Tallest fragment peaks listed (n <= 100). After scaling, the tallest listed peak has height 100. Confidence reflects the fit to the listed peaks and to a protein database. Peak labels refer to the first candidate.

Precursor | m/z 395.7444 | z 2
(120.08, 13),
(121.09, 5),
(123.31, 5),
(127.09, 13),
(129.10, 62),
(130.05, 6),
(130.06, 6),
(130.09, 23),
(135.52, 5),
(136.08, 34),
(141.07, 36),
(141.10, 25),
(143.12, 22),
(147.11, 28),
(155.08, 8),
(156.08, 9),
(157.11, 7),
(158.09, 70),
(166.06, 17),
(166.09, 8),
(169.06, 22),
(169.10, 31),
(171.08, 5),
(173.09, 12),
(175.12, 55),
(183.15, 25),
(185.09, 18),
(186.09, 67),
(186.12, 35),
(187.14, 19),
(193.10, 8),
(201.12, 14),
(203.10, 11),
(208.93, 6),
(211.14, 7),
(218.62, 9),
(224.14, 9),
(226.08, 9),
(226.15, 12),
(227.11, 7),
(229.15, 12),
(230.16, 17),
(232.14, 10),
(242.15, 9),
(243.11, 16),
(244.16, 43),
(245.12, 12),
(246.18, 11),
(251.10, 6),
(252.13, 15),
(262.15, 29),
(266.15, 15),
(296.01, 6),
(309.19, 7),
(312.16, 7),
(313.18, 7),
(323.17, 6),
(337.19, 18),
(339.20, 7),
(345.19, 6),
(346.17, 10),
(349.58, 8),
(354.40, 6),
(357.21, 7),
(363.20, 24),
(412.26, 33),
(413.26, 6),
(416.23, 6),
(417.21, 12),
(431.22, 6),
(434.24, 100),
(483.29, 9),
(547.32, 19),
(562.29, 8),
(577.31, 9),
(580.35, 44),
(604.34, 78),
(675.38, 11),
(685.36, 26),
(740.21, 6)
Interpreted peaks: y1 147.11, y2 244.16, y4 412.26, y5 483.29, y5^2 242.15, y6 580.35, y7^2 339.20, b2 211.14, b6 547.32, y1-18 129.10, y1-17 130.09, y2-18 226.15, a2 183.15
Putative peptide: LPPAAPPK
Probability correct: 95%
Other candidates: nothing close
Modifications: none | Share of listed intensity explained: 22% | Cleavages seen: 6 of 7 | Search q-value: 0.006 | Stretches of unproven order: A5-P6

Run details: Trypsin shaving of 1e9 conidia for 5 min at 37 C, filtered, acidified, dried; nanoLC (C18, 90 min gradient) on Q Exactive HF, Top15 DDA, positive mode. The sample: material: conidial surface peptides (trypsin shaving); medium: potato dextrose agar. The peptides come from proteins digested with trypsin. MS used: Q Exactive HF.